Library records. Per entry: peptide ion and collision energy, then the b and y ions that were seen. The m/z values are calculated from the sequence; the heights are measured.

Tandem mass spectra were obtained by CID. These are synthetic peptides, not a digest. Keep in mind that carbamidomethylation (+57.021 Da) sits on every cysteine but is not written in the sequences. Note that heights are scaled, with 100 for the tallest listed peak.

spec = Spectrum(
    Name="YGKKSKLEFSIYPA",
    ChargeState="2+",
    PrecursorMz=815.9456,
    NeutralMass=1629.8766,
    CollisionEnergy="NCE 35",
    ms2=[(350.171, 5, "y3"), (584.822, 1, "b10²⁺"), (641.856, 6, "y11²⁺"), (692.409, 3, "b6"), (697.356, 2, "y6"), (705.903, 2, "y12²⁺"), (722.895, 100, "b12²⁺"), (771.422, 12, "b13²⁺"), (805.493, 2, "b7"), (934.536, 4, "b8"), (1081.604, 5, "b9"), (1154.609, 2, "y10"), (1168.636, 1, "b10"), (1281.720, 12, "b11"), (1282.704, 8, "y11"), (1444.783, 24, "b12")]
)

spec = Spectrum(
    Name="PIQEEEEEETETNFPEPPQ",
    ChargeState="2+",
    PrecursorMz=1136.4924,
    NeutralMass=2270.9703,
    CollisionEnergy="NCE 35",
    ms2=[(341.182, 65, "y3"), (468.245, 2, "b4"), (470.225, 1, "y4"), (567.277, 79, "y5"), (597.288, 3, "b5"), (714.346, 75, "y6"), (726.330, 7, "b6"), (828.389, 20, "y7"), (855.373, 12, "b7"), (929.436, 100, "y8"), (984.416, 25, "b8"), (1058.479, 26, "y9"), (1113.458, 50, "b9"), (1159.527, 36, "y10"), (1214.506, 26, "b10"), (1288.569, 18, "y11"), (1343.548, 80, "b11"), (1417.612, 11, "y12"), (1444.596, 25, "b12"), (1546.654, 5, "y13"), (1558.639, 45, "b13"), (1675.697, 3, "y14"), (1705.708, 75, "b14"), (1802.760, 1, "b15"), (1804.740, 2, "y15"), (1931.803, 72, "b16"), (1933.782, 35, "y16")]
)

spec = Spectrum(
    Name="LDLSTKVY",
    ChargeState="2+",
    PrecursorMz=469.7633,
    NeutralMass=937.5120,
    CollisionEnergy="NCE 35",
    ms2=[(182.081, 54, "y1"), (229.118, 51, "b2"), (281.150, 14, "y2"), (342.202, 24, "b3"), (355.708, 13, "y6²⁺"), (379.226, 11, "b7²⁺"), (409.245, 9, "y3"), (413.221, 3, "y7²⁺"), (429.234, 11, "b4"), (510.292, 33, "y4"), (530.282, 4, "b5"), (597.324, 73, "y5"), (658.377, 16, "b6"), (710.408, 100, "y6"), (757.445, 87, "b7"), (825.435, 13, "y7")]
)

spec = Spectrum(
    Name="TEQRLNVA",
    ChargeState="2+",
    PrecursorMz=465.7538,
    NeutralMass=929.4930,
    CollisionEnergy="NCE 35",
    ms2=[(189.123, 5, "y2"), (231.098, 12, "b2"), (303.166, 2, "y3"), (350.709, 2, "y6²⁺"), (359.156, 2, "b3"), (371.696, 36, "b6²⁺"), (415.230, 1, "y7²⁺"), (416.250, 2, "y4"), (421.230, 100, "b7²⁺"), (515.257, 3, "b4"), (572.352, 3, "y5"), (628.341, 7, "b5"), (700.410, 23, "y6"), (742.384, 17, "b6")]
)

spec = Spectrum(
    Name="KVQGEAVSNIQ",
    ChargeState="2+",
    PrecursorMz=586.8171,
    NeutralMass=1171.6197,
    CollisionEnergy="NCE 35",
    ms2=[(228.171, 3, "b2"), (260.160, 12, "y2"), (356.229, 8, "b3"), (356.703, 4, "b7²⁺"), (374.203, 4, "y3"), (400.219, 5, "b8²⁺"), (413.251, 2, "b4"), (457.241, 8, "b9²⁺"), (461.235, 46, "y4"), (513.783, 59, "b10²⁺"), (542.293, 21, "b5"), (560.304, 12, "y5"), (613.330, 17, "b6"), (631.341, 14, "y6"), (712.399, 76, "b7"), (760.384, 2, "y7"), (799.431, 12, "b8"), (817.405, 12, "y8"), (913.474, 28, "b9"), (945.464, 7, "y9"), (1026.558, 100, "b10"), (1044.532, 15, "y10")]
)

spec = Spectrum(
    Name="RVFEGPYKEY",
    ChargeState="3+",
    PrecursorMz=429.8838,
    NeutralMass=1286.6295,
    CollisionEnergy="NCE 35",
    ms2=[(182.081, 87, "y1"), (256.177, 5, "b2"), (266.648, 11, "b4²⁺"), (295.158, 34, "b5²⁺"), (311.124, 1, "y2"), (343.685, 3, "b6²⁺"), (350.171, 100, "y5²⁺"), (378.682, 47, "y6²⁺"), (403.245, 16, "b3"), (439.219, 7, "y3"), (443.203, 1, "y7²⁺"), (489.264, 2, "b8²⁺"), (532.288, 26, "b4"), (553.785, 36, "b9²⁺"), (589.309, 38, "b5"), (602.282, 16, "y4"), (699.335, 25, "y5"), (756.356, 8, "y6")]
)

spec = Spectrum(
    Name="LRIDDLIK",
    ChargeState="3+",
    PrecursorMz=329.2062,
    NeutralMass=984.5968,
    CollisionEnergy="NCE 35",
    ms2=[(135.600, 4, "b2²⁺"), (147.113, 17, "y1"), (187.144, 13, "y3²⁺"), (244.658, 10, "y4²⁺"), (249.655, 54, "b4²⁺"), (260.197, 100, "y2"), (270.192, 35, "b2"), (302.171, 6, "y5²⁺"), (307.169, 54, "b5²⁺"), (358.713, 31, "y6²⁺"), (363.711, 21, "b6²⁺"), (373.281, 41, "y3"), (383.277, 7, "b3"), (420.253, 4, "b7²⁺"), (436.764, 52, "y7²⁺"), (488.308, 34, "y4"), (498.303, 14, "b4"), (603.335, 7, "y5"), (613.330, 46, "b5"), (726.414, 3, "b6")]
)

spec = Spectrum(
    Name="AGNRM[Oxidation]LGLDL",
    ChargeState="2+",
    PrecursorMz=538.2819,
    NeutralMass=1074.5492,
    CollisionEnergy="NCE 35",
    ms2=[(247.129, 20, "y2"), (358.679, 1, "b7²⁺"), (360.213, 2, "y3"), (399.210, 4, "b4"), (415.221, 9, "b8²⁺"), (417.234, 4, "y4"), (472.735, 100, "b9²⁺"), (474.253, 1, "y8²⁺"), (502.763, 2, "y9²⁺"), (530.318, 2, "y5"), (546.245, 3, "b5"), (659.329, 18, "b6"), (716.351, 8, "b7"), (829.435, 38, "b8"), (944.462, 4, "b9")]
)

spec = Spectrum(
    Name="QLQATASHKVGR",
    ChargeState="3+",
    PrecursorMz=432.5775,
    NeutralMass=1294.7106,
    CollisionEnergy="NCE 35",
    ms2=[(230.156, 2, "y4²⁺"), (232.140, 4, "y2"), (242.150, 5, "b2"), (298.685, 13, "y5²⁺"), (331.209, 16, "y3"), (342.201, 16, "y6²⁺"), (377.720, 38, "y7²⁺"), (419.214, 4, "b8²⁺"), (428.243, 35, "y8²⁺"), (459.304, 16, "y4"), (463.762, 100, "y9²⁺"), (527.791, 40, "y10²⁺"), (584.333, 4, "y11²⁺"), (596.363, 5, "y5"), (683.395, 4, "y6")]
)